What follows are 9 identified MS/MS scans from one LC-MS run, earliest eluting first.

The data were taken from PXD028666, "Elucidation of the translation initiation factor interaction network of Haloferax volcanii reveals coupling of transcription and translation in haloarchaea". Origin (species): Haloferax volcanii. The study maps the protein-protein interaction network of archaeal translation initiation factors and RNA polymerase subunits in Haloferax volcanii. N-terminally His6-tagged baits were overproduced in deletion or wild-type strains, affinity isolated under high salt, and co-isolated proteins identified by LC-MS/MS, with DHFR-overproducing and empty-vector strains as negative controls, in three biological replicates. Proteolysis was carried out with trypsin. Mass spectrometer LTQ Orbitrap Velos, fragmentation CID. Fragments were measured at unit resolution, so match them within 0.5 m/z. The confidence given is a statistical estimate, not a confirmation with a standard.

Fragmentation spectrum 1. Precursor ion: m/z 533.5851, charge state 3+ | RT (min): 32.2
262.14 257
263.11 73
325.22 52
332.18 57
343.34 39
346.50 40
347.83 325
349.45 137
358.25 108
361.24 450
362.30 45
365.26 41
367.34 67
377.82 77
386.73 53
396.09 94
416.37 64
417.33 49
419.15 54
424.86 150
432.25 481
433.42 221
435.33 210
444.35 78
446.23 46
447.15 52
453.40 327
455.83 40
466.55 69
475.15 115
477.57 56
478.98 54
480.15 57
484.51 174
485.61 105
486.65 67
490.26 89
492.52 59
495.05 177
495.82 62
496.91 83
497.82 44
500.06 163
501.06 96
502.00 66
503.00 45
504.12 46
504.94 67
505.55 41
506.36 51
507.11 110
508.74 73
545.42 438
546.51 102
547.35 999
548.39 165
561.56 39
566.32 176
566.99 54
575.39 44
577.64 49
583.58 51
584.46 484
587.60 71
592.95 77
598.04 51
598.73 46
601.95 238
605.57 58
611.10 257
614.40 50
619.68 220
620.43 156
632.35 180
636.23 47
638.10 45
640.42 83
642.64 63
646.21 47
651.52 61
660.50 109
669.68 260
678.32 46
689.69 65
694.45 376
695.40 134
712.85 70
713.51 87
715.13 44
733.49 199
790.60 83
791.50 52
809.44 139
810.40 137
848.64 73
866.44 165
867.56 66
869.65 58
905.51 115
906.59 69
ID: SRTAESTGDFDAVSR
Confidence in the match: near certain, 99%
Precursor neutral mass: 1597.733 Da
Peak assignments: 262.14 [y2] | 361.24 [y3] | 432.25 [y4] | 547.35 [y5] | 694.45 [y6] | 347.83 [y6²⁺] | 809.44 [y7] | 866.44 [y8] | 484.51 [y9²⁺] | 678.32 [y13²⁺] | 545.42 [b5] | 632.35 [b6] | 733.49 [b7] | 905.51 [b9] | 453.40 [b9²⁺] | 584.46 [b11²⁺] | 358.25 [b7-H2O²⁺] | 660.50 [b13-H2O²⁺] | 362.30 [y3 M+1] | 546.51 [b5 M+1] | 548.39 [y5 M+1] | 695.40 [y6 M+1] | 867.56 [y8 M+1] | 906.59 [b9 M+1]

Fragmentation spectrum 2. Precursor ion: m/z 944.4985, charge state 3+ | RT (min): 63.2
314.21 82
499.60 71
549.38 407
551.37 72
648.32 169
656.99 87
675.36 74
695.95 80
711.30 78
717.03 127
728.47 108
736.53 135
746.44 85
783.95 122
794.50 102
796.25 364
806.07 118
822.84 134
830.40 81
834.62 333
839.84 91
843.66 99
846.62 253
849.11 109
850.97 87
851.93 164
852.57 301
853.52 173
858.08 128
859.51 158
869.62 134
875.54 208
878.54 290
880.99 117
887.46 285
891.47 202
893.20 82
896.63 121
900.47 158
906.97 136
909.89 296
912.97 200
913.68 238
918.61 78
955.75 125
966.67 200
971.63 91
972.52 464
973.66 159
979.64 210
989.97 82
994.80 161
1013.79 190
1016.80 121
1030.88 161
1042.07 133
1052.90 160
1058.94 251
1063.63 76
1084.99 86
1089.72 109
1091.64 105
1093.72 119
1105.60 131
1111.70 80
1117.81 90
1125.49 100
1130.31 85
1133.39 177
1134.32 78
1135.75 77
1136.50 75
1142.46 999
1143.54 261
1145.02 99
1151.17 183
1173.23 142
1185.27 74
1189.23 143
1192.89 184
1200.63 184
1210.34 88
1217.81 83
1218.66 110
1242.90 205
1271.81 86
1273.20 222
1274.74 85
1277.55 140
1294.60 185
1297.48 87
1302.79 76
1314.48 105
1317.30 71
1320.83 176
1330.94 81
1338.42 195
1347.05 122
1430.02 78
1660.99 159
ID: IIAVGHHEDRLEVARELGATDTVSSR
Confidence in the match: near certain, 99%
Precursor neutral mass: 2830.474 Da
Peak assignments: 549.38 [y5] | 1135.75 [y11] | 796.25 [y15²⁺] | 852.57 [y16²⁺] | 1052.90 [y19²⁺] | 728.47 [b7] | 972.52 [b9] | 849.11 [b15²⁺] | 913.68 [b16²⁺] | 1142.46 [b21²⁺] | 1192.89 [b22²⁺] | 973.66 [b9 M+1]

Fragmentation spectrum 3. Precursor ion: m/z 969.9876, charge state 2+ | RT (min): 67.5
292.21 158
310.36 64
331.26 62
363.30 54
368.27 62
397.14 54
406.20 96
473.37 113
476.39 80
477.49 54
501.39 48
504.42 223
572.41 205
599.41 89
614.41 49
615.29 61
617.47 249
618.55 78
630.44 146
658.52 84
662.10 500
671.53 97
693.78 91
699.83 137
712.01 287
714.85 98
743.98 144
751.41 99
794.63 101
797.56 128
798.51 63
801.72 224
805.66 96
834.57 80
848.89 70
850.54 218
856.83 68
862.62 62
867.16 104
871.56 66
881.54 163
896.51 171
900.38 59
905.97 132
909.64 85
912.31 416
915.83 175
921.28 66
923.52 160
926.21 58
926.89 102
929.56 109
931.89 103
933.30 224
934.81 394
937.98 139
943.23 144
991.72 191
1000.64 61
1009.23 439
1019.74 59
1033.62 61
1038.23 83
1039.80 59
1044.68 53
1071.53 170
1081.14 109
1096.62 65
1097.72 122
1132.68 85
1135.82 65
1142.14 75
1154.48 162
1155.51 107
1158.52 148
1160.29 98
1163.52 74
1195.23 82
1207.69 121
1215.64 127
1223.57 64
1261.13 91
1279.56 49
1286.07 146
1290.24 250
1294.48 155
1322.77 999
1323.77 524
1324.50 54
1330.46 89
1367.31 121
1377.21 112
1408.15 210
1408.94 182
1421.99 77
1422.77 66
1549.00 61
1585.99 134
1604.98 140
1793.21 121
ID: LLGAYVPEGSASTGETATSK
Confidence in the match: near certain, 99%
Precursor neutral mass: 1937.961 Da
Peak assignments: 406.20 [y4] | 794.63 [y8] | 881.54 [y9] | 1096.62 [y12] | 1322.77 [y14] | 662.10 [y14²⁺] | 617.47 [b6] | 900.38 [b9] | 1604.98 [b17] | 1207.69 [y13-H2O] | 501.39 [b5-NH3] | 599.41 [b6-H2O] | 1323.77 [y14 M+1]

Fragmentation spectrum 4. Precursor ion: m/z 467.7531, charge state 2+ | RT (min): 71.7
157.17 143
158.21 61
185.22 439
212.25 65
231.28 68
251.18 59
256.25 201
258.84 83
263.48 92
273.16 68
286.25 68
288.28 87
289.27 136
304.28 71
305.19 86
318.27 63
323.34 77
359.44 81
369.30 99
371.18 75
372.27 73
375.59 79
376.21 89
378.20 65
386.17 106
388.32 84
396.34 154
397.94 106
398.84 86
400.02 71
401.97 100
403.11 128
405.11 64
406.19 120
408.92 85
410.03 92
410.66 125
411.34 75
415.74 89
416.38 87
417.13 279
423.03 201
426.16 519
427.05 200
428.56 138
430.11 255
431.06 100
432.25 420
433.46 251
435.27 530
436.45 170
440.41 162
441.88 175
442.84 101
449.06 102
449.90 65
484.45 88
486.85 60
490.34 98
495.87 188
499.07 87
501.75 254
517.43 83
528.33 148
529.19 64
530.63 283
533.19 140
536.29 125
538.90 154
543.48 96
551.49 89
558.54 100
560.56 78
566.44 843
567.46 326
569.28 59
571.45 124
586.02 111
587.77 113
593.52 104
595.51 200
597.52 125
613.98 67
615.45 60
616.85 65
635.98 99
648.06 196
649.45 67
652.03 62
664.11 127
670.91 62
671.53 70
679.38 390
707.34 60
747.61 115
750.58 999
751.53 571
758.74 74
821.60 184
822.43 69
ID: LAALDFER
Confidence in the match: near certain, 99%
Precursor neutral mass: 933.492 Da
Peak assignments: 304.28 [y2] | 566.44 [y4] | 679.38 [y5] | 750.58 [y6] | 821.60 [y7] | 411.34 [y7²⁺] | 185.22 [b2] | 256.25 [b3] | 369.30 [b4] | 484.45 [b5] | 286.25 [y2-H2O] | 157.17 [a2 or y1-H2O] | 567.46 [y4 M+1] | 751.53 [y6 M+1] | 822.43 [y7 M+1]

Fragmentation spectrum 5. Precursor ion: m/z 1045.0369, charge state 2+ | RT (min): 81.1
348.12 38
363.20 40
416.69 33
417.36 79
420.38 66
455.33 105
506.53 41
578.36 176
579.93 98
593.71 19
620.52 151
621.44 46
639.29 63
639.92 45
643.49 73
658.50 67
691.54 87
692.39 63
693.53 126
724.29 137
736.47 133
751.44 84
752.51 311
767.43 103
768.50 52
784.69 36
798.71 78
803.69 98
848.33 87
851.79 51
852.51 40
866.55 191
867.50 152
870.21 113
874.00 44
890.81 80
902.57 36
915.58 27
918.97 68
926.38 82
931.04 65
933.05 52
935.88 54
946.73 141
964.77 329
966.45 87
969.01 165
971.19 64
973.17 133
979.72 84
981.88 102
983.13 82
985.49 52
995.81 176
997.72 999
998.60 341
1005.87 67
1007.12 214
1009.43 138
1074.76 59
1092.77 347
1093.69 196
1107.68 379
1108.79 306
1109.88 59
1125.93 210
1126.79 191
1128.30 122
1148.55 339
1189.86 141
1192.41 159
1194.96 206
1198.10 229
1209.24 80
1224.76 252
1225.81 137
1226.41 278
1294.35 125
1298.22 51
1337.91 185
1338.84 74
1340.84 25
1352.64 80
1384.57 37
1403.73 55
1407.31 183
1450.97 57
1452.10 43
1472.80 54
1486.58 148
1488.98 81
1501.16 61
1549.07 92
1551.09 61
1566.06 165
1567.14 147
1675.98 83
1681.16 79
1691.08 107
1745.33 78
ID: SGELHDLLVQPNEQISPGR
Confidence in the match: near certain, 99%
Precursor neutral mass: 2088.059 Da
Peak assignments: 997.72 [y9] | 1224.76 [y11] | 1337.91 [y12] | 1450.97 [y13] | 1566.06 [y14] | 973.17 [y17²⁺] | 752.51 [b7] | 964.77 [b9] | 1092.77 [b10] | 1189.86 [b11] | 979.72 [y9-H2O] | 1549.07 [y14-NH3] | 506.53 [b5-H2O] | 946.73 [b9-H2O] | 1074.76 [b10-H2O] | 998.60 [y9 M+1] | 1093.69 [b10 M+1] | 1225.81 [y11 M+1] | 1338.84 [y12 M+1] | 1452.10 [y13 M+1] | 1567.14 [y14 M+1]

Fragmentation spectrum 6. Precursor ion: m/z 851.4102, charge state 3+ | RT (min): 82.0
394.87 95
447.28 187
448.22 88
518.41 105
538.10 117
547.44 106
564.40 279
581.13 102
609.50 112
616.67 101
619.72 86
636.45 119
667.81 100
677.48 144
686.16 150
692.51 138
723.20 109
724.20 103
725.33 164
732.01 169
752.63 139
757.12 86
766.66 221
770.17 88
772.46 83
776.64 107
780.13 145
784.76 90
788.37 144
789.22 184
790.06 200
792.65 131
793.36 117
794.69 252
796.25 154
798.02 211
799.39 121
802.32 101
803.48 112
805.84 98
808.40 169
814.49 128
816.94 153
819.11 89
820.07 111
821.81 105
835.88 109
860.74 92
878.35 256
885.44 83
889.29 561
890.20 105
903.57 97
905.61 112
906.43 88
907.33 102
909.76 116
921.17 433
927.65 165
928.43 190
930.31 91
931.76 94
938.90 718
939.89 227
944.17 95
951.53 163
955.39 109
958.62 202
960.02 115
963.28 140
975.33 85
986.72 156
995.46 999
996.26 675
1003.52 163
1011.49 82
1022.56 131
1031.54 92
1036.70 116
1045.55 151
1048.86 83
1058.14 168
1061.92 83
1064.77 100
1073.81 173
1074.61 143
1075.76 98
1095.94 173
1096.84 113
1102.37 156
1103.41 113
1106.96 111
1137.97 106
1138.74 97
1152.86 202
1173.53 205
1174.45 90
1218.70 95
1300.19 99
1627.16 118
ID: [Gln->pyro-Glu]-QHDTVIVTVEDDGSGIDADAVREK
Confidence in the match: near certain, 99%
Precursor neutral mass: 2551.209 Da
Peak assignments: 788.37 [y7] | 903.57 [y8] | 609.50 [y12²⁺] | 889.29 [y17²⁺] | 938.90 [y18²⁺] | 995.46 [y19²⁺] | 1152.86 [y22²⁺] | 1011.49 [b20²⁺] | 885.44 [y8-H2O]

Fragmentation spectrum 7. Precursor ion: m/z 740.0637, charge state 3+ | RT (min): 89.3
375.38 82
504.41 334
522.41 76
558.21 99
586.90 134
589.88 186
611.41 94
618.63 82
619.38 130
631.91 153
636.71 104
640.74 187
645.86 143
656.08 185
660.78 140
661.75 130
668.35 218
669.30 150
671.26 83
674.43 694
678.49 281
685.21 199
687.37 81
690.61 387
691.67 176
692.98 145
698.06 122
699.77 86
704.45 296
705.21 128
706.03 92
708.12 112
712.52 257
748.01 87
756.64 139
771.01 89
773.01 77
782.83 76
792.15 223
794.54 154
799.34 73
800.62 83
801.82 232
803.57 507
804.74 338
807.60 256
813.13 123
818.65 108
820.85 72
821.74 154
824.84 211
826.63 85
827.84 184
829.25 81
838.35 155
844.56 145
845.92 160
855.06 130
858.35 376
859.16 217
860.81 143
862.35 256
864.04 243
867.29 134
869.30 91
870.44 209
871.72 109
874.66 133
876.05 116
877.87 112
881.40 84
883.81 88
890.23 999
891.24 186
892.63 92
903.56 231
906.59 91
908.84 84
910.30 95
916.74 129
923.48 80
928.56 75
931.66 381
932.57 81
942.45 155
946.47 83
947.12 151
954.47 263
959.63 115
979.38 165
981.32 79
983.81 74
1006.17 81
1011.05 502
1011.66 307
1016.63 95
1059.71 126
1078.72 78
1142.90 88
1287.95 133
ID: VVLKANGESELFKLADEAER
Confidence in the match: near certain, 99%
Precursor neutral mass: 2217.169 Da
Peak assignments: 375.38 [y3] | 504.41 [y4] | 619.38 [y5] | 690.61 [y6] | 803.57 [y7] | 931.66 [y8] | 1078.72 [y9] | 704.45 [y12²⁺] | 890.23 [y16²⁺] | 674.43 [y18³⁺] | 1287.95 [b12] | 800.62 [b15²⁺] | 858.35 [b16²⁺] | 691.67 [y6 M+1] | 804.74 [y7 M+1] | 932.57 [y8 M+1]

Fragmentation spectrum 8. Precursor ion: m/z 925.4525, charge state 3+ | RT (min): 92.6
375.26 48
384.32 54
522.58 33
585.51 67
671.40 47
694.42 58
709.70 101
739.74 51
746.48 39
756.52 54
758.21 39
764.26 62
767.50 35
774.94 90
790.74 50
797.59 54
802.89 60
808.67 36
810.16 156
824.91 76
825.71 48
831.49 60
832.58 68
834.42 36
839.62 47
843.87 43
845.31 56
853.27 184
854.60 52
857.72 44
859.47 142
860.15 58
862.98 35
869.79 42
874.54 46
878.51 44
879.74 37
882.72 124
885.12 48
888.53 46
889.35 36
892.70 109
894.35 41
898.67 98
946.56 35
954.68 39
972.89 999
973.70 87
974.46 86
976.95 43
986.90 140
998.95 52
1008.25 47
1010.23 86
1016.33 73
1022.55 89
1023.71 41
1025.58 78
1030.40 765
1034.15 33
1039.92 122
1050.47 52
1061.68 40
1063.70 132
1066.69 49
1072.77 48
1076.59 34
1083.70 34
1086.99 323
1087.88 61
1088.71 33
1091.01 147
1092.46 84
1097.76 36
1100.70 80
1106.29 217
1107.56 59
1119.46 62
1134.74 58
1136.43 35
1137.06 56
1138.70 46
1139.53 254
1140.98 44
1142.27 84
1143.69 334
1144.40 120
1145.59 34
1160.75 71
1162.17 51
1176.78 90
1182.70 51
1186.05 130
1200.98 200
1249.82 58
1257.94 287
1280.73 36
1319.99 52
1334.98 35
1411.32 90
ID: M[Oxidation]LNNNLDPEVAERPEDLVVYGGTGR
Confidence in the match: near certain, 99%
Precursor neutral mass: 2773.336 Da
Peak assignments: 810.16 [y15²⁺] | 859.47 [y16²⁺] | 972.89 [y18²⁺] | 1030.40 [y19²⁺] | 1086.99 [y20²⁺] | 1143.69 [y21²⁺] | 1200.98 [y22²⁺] | 1257.94 [y23²⁺] | 375.26 [b3] | 831.49 [b7] | 1139.53 [b10-NH3] | 709.70 [y13²⁺ or y7]

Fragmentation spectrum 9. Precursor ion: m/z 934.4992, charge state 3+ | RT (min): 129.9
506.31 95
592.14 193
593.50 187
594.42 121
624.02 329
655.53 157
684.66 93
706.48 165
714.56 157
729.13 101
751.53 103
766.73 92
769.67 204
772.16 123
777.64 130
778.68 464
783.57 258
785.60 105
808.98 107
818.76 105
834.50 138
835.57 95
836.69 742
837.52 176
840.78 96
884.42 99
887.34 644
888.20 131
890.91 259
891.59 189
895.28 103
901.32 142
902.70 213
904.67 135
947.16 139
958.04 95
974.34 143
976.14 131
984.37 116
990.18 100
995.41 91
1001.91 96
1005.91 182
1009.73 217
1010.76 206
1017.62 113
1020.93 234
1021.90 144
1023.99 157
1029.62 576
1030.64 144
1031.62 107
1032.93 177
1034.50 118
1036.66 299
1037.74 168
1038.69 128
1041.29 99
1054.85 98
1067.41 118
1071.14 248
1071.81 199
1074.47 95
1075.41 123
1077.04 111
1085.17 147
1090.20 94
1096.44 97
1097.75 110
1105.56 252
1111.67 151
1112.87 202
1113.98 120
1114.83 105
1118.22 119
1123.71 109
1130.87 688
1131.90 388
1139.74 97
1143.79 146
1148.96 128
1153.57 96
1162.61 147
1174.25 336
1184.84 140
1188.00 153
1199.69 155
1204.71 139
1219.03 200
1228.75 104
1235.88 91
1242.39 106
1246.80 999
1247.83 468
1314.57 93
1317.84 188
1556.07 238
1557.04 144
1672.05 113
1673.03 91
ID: LARDIDVFVTPEQAPEVSGAISALFR
Confidence in the match: near certain, 99%
Precursor neutral mass: 2800.476 Da
Peak assignments: 593.50 [y5] | 706.48 [y6] | 777.64 [y7] | 834.50 [y8] | 1020.93 [y10] | 1246.80 [y12] | 624.02 [y12²⁺] | 1317.84 [y13] | 1672.05 [y16] | 836.69 [y16²⁺] | 887.34 [y17²⁺] | 684.66 [b6] | 783.57 [b7] | 1029.62 [b9] | 1130.87 [b10] | 1556.07 [b14] | 778.68 [b14²⁺] | 891.59 [b16²⁺] | 1105.56 [b21²⁺] | 1148.96 [b22²⁺] | 1314.57 [b25²⁺] | 904.67 [y9-NH3] | 1112.87 [b10-H2O] | 835.57 [y8 M+1] | 1021.90 [y10 M+1] | 1030.64 [b9 M+1] | 1113.98 [b10-H2O M+1] | 1131.90 [b10 M+1] | 1247.83 [y12 M+1] | 1557.04 [b14 M+1] | 1673.03 [y16 M+1]